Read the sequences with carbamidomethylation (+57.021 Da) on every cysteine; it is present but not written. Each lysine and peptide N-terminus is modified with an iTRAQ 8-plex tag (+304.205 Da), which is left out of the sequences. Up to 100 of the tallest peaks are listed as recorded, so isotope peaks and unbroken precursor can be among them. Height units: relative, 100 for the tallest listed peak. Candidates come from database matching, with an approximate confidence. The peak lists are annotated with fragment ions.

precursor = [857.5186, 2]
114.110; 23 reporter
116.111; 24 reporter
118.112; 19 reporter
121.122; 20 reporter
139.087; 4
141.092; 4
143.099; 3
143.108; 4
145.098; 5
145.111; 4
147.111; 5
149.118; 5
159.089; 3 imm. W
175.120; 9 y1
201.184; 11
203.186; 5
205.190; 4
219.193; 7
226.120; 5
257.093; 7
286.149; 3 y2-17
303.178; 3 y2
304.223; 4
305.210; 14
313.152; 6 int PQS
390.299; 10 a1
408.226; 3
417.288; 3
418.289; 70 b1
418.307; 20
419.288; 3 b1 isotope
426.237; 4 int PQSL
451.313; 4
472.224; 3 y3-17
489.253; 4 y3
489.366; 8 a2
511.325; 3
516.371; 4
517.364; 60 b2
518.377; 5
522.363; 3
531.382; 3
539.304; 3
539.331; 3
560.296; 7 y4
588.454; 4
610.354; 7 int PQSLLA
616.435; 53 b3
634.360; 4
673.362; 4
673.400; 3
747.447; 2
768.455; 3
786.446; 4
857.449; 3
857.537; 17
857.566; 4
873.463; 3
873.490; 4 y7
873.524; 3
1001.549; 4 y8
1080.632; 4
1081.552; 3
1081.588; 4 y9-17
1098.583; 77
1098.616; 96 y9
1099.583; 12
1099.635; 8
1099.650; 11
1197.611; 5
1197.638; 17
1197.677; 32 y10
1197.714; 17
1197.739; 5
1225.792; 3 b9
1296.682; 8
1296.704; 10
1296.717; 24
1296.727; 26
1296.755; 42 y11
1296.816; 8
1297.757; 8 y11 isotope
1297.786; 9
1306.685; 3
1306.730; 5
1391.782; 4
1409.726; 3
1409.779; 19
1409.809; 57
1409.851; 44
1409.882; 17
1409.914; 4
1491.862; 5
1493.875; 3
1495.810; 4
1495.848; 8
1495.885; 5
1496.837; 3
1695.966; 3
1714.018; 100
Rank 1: LVVPQSLLAWQR
Certainty: 0.99
Elemental formula: C73[13C]7H132N21[15N]O19; Monoisotopic mass: 1713.0244 Da; Precursor error: -1.0 ppm; Intensity explained: 42%; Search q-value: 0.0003; Protein: Phospholipase B-like (PLBD1, A0ABI7ZFE1); Residues: 332-343; Organism: Felis catus; Precursor neutral mass: 1713.023 Da; Residues whose order the peaks leave open: S6-L8

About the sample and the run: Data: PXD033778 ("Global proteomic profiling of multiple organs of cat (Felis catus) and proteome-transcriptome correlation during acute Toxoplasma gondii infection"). Taxonomy: Felis catus. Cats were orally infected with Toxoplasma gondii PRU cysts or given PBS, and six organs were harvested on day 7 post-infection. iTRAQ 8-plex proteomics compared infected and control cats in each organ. Conditions of this sample: time: 7 days post-infection. Digestion was done with trypsin. Data acquired on TripleTOF 5600.